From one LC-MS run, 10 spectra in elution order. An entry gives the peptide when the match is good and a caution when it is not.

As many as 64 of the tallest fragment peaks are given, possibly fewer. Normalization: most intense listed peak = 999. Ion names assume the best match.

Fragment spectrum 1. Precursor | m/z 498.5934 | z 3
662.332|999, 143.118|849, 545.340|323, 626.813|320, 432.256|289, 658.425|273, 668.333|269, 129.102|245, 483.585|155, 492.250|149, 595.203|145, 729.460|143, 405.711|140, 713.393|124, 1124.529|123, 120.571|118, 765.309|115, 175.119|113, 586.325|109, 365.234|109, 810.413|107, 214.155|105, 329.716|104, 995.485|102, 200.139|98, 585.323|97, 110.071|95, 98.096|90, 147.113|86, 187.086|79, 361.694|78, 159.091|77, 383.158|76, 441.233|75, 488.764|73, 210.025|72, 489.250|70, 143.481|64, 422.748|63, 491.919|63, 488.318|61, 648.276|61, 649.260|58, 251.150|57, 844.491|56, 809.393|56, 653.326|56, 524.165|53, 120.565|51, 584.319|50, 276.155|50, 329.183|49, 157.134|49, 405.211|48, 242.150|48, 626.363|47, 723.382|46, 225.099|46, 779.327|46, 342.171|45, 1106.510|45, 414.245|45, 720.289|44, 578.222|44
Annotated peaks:
545.340 → y4+
658.425 → y5+
129.102 → y1-H2O+
729.460 → y6+
765.309 → b7+
365.234 → y6++
329.716 → y5++
147.113 → y1+
159.091 → immonium W
Peptide: VENAISC(triox)AIWIVK (prob. 0.35)
Observed mass: 1492.758 Da

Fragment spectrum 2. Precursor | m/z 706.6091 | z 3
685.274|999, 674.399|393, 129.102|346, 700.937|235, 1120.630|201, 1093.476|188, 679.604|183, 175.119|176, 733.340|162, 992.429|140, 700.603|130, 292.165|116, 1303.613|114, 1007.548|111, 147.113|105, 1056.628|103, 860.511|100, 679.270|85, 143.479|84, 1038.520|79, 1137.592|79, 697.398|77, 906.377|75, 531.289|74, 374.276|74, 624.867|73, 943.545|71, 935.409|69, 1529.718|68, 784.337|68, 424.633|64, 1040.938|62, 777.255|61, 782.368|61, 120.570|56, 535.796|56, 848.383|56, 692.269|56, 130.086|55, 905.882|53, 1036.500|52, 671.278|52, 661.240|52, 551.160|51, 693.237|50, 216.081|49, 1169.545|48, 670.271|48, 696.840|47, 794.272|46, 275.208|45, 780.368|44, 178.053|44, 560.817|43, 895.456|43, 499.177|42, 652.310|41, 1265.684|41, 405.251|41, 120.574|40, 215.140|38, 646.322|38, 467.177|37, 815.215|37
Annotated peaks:
685.274 → precursor-CH4SO+++
700.937 → precursor-NH3+++
1093.476 → y10+
175.119 → y1+
992.429 → y9+
700.603 → precursor-H2O+++
1303.613 → y12+
906.377 → y16++ M+1
531.289 → y4+
935.409 → y8+
784.337 → y14++
848.383 → y7+
905.882 → y16++
551.160 → b4+
652.310 → y12++
646.322 → y5+
815.215 → b6+
Peptide: C(cam)M(ox)ENPEPITGSDSDENLR, carrying a potassium ion in place of a proton (+37.956 Da) at an undetermined site (prob. 0.90)
Observed mass: 2116.805 Da

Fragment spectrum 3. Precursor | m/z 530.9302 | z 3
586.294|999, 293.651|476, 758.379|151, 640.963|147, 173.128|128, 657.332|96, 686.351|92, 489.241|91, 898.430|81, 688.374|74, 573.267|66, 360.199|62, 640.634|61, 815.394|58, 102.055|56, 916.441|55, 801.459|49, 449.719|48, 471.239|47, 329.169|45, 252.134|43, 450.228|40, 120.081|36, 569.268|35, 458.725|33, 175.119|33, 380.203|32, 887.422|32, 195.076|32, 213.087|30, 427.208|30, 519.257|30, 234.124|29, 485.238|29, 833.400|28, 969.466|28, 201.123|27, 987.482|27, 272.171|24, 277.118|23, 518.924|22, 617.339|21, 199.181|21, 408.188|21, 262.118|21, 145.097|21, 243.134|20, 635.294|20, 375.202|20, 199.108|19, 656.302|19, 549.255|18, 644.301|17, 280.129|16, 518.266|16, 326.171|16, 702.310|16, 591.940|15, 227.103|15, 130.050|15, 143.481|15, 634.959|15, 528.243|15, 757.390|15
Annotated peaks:
586.294 → y5+
293.651 → y5++
758.379 → y7+
657.332 → y6+
686.351 → b5-H2O+
489.241 → y4+
573.267 → b4-H2O+
360.199 → y3+
815.394 → b6-H2O+
102.055 → a1+
916.441 → b7-H2O+
329.169 → y6++
120.081 → immonium F
569.268 → y5-NH3+
458.725 → b7-H2O++
175.119 → y1+
887.422 → y8+
833.400 → b6+
987.482 → b8-H2O+
277.118 → int(FE)
243.134 → int(EI)
199.108 → int(PE-CO)
227.103 → int(PE)
Peptide: EK(cam)FEIETAPENAR (prob. 0.35); else (cam)-EKFEIETAPENAR (prob. 0.20); else EKFE(cam)IETAPENAR (prob. 0.10); else E(cam)KFEIETAPENAR (prob. 0.05)
The site of the modification is ambiguous.
Observed mass: 1589.769 Da

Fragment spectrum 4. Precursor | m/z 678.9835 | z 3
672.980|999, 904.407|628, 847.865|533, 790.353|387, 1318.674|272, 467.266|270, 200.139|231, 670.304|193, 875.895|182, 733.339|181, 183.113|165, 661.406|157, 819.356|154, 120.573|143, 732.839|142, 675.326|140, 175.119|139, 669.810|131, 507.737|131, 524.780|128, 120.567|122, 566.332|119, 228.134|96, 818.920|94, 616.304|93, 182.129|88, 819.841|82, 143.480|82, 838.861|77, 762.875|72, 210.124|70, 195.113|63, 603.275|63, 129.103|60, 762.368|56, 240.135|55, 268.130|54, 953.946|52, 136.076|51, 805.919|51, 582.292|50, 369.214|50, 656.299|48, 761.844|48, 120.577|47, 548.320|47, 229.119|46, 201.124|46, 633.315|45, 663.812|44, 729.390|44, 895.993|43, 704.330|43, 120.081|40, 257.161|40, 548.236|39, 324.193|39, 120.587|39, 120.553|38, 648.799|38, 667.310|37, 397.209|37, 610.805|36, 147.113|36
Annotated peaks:
672.980 → precursor-H2O+++
904.407 → y15++
847.865 → y14++
790.353 → y13++
467.266 → y8++
200.139 → a2+
733.339 → y12++ M+1
732.839 → y12++
675.326 → y11++
175.119 → y1+
524.780 → y9++
228.134 → b2+
838.861 → y14-H2O++
210.124 → b2-H2O+
603.275 → y15+++
953.946 → y16++
582.292 → y10++
229.119 → int(LD)
201.124 → int(LD-CO)
120.081 → immonium F
324.193 → b3-NH3+
Peptide: QVLDDDE(cam)DDGFRSTPLR (prob. 0.40); else QVLDDDED(cam)DGFRSTPLR (prob. 0.30)
The site of the modification is ambiguous.
Observed mass: 2033.929 Da

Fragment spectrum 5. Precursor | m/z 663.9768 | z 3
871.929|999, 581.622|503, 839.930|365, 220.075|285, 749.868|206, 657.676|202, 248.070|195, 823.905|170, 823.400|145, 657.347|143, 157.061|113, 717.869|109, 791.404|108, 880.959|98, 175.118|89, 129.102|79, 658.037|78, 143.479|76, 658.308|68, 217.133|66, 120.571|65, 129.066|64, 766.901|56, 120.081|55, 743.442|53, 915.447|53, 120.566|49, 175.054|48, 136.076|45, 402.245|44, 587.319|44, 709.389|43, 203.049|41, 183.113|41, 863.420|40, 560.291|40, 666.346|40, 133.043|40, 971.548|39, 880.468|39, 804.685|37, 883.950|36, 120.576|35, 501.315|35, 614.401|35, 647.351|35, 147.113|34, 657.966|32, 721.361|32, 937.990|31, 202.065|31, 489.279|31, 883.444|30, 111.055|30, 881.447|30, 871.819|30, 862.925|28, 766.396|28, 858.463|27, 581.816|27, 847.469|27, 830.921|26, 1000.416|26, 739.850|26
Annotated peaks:
871.929 → y14++
581.622 → y14+++
839.930 → y14-CH4SO++
220.075 → a2+
749.868 → y12++
248.070 → b2+
823.905 → y13++ M+1
823.400 → y13++
717.869 → y12-CH4SO++
791.404 → y13-CH4SO++
175.118 → y1+
658.308 → precursor-NH3+++
120.081 → immonium F
743.442 → y6+
915.447 → y15++
402.245 → y3+
863.420 → y14-NH3++
133.043 → a1+
971.548 → y8+
883.950 → y15-CH4SO++ M+1
501.315 → y4+
614.401 → y5+
657.966 → precursor-H2O+++
721.361 → y11++
883.444 → y15-CH4SO++
862.925 → y14-H2O++
858.463 → y7+
Peptide: C(cam)SPFGM(ox)EH(cam)LDEIVVQR (prob. 0.55); else C(cam)SPFGM(ox)E(cam)HLDEIVVQR (prob. 0.20)
The site of the modification is ambiguous.
Observed mass: 1988.909 Da

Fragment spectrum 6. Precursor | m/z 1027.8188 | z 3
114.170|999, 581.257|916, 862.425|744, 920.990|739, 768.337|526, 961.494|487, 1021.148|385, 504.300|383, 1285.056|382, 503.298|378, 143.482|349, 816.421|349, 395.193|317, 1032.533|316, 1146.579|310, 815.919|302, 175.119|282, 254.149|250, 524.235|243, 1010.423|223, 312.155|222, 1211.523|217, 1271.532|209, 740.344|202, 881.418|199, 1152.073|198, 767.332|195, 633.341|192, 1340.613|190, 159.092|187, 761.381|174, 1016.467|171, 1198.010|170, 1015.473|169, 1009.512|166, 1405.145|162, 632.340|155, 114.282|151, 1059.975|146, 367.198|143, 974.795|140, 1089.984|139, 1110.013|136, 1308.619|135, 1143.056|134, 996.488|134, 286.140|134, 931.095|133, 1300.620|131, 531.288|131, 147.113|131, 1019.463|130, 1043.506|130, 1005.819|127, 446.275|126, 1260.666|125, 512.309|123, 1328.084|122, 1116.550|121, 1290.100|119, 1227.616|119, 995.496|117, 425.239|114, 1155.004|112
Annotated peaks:
862.425 → y7+
961.494 → y8+
1032.533 → y9+
1146.579 → y10+
175.119 → y1+
254.149 → b3-H2O+
1152.073 → y20++
761.381 → y6+
1016.467 → b18-H2O++
1143.056 → y20-H2O++
531.288 → y4+
1043.506 → y18-NH3++
1116.550 → y19++
Peptide: GTLQTM(ox)MAENIRDN(deam)TELNAVTTELQDR (prob. 0.35); else GTLQTMM(ox)AENIRDN(deam)TELNAVTTELQDR (prob. 0.35); else GTLQTMM(ox)AEN(deam)IRDNTELNAVTTELQDR (prob. 0.15)
The site of the modification is ambiguous.
Observed mass: 3080.435 Da

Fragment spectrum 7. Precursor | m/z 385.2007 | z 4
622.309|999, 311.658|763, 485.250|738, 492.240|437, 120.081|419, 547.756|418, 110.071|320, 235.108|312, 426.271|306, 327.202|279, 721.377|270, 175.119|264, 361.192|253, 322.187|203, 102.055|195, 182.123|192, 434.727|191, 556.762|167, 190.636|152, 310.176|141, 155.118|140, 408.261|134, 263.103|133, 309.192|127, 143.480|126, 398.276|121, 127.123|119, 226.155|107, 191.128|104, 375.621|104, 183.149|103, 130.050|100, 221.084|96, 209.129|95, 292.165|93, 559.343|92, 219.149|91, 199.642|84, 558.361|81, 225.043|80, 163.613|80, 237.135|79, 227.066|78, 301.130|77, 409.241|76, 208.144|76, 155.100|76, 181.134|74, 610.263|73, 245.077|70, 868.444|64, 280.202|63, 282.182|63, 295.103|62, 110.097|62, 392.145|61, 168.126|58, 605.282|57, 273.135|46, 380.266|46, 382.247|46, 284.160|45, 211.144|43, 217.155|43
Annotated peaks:
622.309 → y4+
311.658 → y4++
485.250 → y3+
492.240 → y7++
120.081 → immonium F
547.756 → y8-H2O++
110.071 → immonium H
235.108 → int(DF-CO)
426.271 → b4+
327.202 → b3+
721.377 → y5+
175.119 → y1+
361.192 → y5++
322.187 → y2+
102.055 → immonium E
434.727 → y6++
556.762 → y8++
310.176 → b3-NH3+
155.118 → b1+
408.261 → b4-H2O+
263.103 → int(DF)
309.192 → b3-H2O+
398.276 → a4+
127.123 → a1+
226.155 → b2+
209.129 → b2-NH3+
237.135 → int(VH)
227.066 → int(ED-H2O)
301.130 → int(HY)
409.241 → b4-NH3+
208.144 → b2-H2O+
155.100 → b3-H2O++
245.077 → int(ED)
868.444 → y6+
392.145 → int(EDF)
605.282 → y4-NH3+
273.135 → int(HY-CO)
Peptide: (+26)-KATVEDFVHYFR (prob. 0.90)
Mods: an acetaldehyde adduct on the N-terminus; Calculated mass: 1536.7725 Da; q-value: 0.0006; Observed mass: 1536.774 Da

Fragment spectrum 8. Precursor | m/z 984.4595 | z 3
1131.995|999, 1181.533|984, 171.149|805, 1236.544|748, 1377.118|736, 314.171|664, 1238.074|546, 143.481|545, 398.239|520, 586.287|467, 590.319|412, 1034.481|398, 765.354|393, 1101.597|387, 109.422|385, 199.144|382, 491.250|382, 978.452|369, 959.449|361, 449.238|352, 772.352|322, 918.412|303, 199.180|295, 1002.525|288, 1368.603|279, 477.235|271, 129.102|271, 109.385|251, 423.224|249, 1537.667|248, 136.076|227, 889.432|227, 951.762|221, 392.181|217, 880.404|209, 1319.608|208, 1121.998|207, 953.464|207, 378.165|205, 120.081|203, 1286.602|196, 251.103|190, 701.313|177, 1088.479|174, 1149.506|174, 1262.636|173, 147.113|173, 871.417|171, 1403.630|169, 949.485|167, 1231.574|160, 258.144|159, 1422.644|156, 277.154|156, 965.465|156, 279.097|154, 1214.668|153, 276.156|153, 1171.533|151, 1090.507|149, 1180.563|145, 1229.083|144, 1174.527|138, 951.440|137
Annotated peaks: no ion series assigned
Peptide: not identified
Observed mass: 2950.357 Da

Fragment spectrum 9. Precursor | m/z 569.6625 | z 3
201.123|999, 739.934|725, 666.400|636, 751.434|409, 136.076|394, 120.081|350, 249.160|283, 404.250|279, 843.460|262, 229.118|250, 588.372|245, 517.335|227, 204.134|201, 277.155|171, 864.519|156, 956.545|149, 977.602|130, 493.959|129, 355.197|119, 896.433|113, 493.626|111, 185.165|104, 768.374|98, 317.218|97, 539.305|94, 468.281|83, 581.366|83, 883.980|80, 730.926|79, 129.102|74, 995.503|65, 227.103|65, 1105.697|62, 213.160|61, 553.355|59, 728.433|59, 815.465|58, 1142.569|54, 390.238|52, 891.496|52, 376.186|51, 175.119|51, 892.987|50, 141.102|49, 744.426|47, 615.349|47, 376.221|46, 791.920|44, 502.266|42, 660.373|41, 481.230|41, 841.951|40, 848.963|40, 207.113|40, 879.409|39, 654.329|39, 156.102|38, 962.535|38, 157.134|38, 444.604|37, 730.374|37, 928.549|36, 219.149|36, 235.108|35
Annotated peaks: no ion series assigned
Peptide: unassigned
Observed mass: 1705.966 Da

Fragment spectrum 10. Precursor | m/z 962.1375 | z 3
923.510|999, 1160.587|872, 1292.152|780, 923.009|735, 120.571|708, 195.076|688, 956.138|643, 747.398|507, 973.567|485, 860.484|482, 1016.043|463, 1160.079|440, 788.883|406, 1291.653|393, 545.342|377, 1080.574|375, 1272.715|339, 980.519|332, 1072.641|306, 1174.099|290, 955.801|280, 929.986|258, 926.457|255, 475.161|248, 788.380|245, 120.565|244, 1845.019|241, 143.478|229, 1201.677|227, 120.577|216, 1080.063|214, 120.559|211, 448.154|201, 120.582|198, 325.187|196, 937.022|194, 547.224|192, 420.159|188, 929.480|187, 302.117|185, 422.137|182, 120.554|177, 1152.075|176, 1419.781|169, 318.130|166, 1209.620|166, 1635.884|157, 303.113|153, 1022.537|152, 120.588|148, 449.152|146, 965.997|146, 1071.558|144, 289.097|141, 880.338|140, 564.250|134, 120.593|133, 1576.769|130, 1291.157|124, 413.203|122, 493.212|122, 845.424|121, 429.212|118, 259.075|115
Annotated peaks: no ion series assigned
Peptide: no confident match
Observed mass: 2883.391 Da

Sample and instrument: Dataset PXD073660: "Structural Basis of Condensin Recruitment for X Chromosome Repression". Organism of origin: Caenorhabditis elegans. The study asks how the C. elegans dosage compensation condensin IDC is recruited to the X chromosomes and identifies SDC-3 as an adaptor binding the DPY-27 elbow. Purified recombinant condensin IDC subcomplexes and SDC-3 fragments were cross-linked with BS3 and analysed by cross-linking mass spectrometry to support cryo-EM structural modelling. Sample conditions: treatment: BS3 cross-linking; dose: 0.5 mM BS3; extract: in-gel trypsin digest of cross-linked bands. The digestion used trypsin. Recorded on Orbitrap Ascend.